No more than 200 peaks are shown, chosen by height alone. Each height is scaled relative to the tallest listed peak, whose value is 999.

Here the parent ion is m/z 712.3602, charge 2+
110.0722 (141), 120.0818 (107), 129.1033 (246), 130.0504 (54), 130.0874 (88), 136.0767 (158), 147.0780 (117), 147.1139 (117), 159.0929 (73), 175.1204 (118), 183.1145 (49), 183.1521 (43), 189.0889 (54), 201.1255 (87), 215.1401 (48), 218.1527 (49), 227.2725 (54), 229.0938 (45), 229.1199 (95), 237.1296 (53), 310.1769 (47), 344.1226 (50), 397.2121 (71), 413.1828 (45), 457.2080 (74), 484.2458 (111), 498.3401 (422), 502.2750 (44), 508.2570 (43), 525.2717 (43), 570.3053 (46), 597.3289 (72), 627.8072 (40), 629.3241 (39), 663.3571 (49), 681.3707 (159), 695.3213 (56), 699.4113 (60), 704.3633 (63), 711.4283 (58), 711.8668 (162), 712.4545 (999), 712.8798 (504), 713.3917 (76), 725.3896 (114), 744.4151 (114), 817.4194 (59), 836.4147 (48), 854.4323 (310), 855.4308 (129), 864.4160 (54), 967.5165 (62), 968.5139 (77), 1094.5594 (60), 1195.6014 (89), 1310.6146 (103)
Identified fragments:
147.1139	y1
310.1769	y2
397.2121	y3
484.2458	y4
597.3289	y5
725.3896	y6
854.4323	y7
967.5165	y8
1195.6014	y10
229.1199	b2
457.2080	b4
129.1033	y1-H2O
130.0874	y1-NH3
836.4147	y7-H2O
201.1255	a2
344.1226	int(DNN)
136.0767	Y immonium
855.4308	y7 isotope
Possible identities:
* IDNNIEQISSYK (99%)
Modified residues: none
Formula: C61H98N16O23
Calculated monoisotopic mass: 1422.6991 Da
Mass error: +4.8 ppm
Backbone bonds with an ion: 9 of 11
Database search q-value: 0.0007
Stretches of unproven order: I1-D2

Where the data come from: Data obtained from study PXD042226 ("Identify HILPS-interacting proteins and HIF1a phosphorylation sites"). The sample is from Homo sapiens. Experimental condition: material: RNA pull-down eluate; treatment: bait: biotinylated sense HILPS RNA. Digested with trypsin. The mass spectrometer used was Q Exactive, with HCD as the fragmentation method.